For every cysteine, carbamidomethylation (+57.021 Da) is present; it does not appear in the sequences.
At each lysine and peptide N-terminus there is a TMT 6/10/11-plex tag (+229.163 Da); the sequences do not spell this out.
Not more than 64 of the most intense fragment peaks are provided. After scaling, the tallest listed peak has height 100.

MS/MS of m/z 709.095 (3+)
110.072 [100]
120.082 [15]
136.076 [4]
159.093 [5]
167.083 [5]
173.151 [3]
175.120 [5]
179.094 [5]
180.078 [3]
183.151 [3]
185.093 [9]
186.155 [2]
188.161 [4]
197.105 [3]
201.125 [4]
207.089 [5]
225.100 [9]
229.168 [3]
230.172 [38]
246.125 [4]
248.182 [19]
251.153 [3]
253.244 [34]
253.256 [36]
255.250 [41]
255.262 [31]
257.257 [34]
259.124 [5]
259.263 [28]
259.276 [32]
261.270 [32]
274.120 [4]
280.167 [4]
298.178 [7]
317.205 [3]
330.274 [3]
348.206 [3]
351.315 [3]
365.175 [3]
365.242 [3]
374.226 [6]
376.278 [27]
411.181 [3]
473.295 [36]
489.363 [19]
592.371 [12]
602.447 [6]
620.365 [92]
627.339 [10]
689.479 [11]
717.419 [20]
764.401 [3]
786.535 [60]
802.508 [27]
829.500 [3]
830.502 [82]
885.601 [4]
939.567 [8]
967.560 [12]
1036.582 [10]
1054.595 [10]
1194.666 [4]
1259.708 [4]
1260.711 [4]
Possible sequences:
1. SGVFPLHSWVPSIIK, firm
Elemental formula: C97[13C]8H163N21[15N]2O23
Monoisotopic mass: 2124.2501 Da
Share of listed intensity explained: 65%
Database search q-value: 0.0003
Neutral mass: 2124.263 Da
Order not fixed by the main ion series: none
What each peak is:
Imm-H: 110.07
Imm-F: 120.08
Imm-W: 159.09
internal-PS-H2O: 167.08
internal-PS: 185.09
internal-HS-CO: 197.11
internal-SI: 201.13
internal-HS-H2O: 207.09
internal-HS: 225.10
tag ion: 230.17
internal-SW-CO: 246.13
internal-LH: 251.15
internal-SW: 274.12
internal-PSI-H2O: 280.17
internal-PSI: 298.18
b1: 317.21
internal-PLH: 348.21
b2: 374.23
y1: 376.28
internal-HSW: 411.18
b3: 473.30
y2: 489.36
a4: 592.37
y3: 602.45
b4: 620.37
y4: 689.48
b5: 717.42
y5: 786.54
a6: 802.51
b6: 830.50
y6: 885.60
a7: 939.57
b7: 967.56
b8-H2O: 1036.58
b8: 1054.60

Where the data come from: Sample: Mytilus galloprovincialis. Conditions of this sample: material: oocytes; multiplexed conditions: seawater control, DMSO 1.5 M, ethylene glycol 1.5 M, each cryoprotectant with flash freezing or monitored slow freezing; fraction: 8. Peptides were generated by digestion with trypsin. For these measurements the instrument was LTQ Orbitrap Elite.